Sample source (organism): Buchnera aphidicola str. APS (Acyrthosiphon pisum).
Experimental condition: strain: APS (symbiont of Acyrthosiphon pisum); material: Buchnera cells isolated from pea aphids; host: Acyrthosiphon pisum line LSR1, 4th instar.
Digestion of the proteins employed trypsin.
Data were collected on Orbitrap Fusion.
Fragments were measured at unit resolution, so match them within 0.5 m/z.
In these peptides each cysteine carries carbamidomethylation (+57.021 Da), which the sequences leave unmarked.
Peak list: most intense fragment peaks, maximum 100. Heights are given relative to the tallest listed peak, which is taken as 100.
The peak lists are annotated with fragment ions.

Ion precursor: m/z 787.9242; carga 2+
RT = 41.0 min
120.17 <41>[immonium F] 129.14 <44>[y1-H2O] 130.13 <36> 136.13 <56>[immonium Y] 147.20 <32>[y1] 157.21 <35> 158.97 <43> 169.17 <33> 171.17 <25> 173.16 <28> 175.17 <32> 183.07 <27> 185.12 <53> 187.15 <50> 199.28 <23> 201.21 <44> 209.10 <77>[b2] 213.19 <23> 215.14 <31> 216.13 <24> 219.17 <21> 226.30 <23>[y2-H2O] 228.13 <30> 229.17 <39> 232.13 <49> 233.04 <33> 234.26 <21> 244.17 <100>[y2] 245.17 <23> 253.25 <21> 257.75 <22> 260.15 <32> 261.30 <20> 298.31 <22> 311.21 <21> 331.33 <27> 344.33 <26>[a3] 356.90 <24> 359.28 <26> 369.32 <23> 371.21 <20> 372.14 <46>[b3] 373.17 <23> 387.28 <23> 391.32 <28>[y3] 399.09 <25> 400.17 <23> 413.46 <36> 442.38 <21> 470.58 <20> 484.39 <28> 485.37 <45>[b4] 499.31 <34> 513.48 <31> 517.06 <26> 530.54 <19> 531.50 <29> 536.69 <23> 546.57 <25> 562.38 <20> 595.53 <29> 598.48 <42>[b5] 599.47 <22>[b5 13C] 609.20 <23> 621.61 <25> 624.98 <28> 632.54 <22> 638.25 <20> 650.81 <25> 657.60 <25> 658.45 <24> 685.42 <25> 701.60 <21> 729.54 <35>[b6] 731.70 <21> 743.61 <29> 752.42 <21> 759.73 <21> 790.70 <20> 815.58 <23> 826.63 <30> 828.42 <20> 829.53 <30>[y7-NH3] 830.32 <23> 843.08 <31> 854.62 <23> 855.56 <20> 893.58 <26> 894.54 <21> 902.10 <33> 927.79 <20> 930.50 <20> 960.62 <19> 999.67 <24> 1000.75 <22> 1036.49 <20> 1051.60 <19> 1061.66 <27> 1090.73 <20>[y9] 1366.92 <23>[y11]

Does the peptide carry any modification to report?
The answer is no.

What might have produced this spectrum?
AHYILMNIEVFPK
Match probability: 99%

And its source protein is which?
Small ribosomal subunit protein bS6 (rpsF, P57627), residues 57 to 69.

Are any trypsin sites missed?
None present.

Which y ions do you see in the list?
y1, y2, y3, y9 and y11.